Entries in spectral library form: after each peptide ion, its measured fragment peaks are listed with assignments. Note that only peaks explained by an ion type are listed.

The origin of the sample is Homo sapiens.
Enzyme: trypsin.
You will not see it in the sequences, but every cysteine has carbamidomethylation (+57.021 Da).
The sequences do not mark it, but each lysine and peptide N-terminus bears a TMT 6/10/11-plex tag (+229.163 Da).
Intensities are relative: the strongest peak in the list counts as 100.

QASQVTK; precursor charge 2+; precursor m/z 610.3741
230.170(100) [cleaved tag]
358.229(40) [b1]
644.352(27) [b4]
477.322(25) [y2]
376.273(22) [y1]
516.295(22) [b3]
862.511(19) [y6]
330.235(18) [a1]
576.395(16) [y3]
743.422(15) [b5]
429.265(9) [b2]
844.467(6) [b6]
704.448(6) [y4]
791.473(5) [y5]
715.427(5) [a5]
Match confidence: secure, 99%

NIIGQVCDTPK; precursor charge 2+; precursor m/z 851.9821
230.170(100) [cleaved tag]
473.328(98) [y2]
344.213(96) [b1]
457.297(79) [b2]
574.379(63) [y3]
429.304(45) [a2]
570.380(43) [b3]
755.459(42) [b5]
1129.596(36) [b8]
376.275(35) [y1]
849.435(27) [y5]
1133.582(24) [y8]
627.404(18) [b4]
854.538(11) [b6]
1230.633(9) [b9]
948.495(8) [y6]
316.219(8) [a1]
727.466(7) [a5]
556.365(6) [y3-H2O]
Match confidence: secure, 99%